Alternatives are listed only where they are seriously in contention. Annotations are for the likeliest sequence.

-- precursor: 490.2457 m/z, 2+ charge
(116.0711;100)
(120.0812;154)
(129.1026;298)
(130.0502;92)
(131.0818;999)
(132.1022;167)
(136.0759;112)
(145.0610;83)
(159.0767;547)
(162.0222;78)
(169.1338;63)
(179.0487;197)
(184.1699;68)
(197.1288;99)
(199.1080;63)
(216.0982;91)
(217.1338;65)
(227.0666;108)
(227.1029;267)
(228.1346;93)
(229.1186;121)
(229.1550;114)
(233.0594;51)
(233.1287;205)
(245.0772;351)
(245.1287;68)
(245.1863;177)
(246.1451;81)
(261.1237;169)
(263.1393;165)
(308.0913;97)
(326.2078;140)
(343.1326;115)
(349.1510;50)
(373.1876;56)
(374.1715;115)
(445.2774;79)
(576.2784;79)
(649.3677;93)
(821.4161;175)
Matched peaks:
y_1+ +L	132.1022
y_2+ +N	246.1451
y_4+ +KA	445.2774
y_6+ +GF	649.3677
y_8+ +GD	821.4161
b_2+ +SA	159.0767
b_3+ +G	216.0982
y_2-H2O+	228.1346
y_2-NH3+	229.1186
a_2+	131.0818
Imm-F	120.0812
Best hit: SAGDGFKANL, 0.99
Calculated monoisotopic mass: 978.4771 Da | Precursor mass error: -0.2 ppm | Bond coverage: 6 of 9 | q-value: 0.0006 | Residues the ladder does not order: S1-A2, G5-F6, K7-A8

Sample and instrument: Sampled organism(s): Mus musculus. No protease digestion was performed before the peptides were measured. Note that fragmentation was by HCD.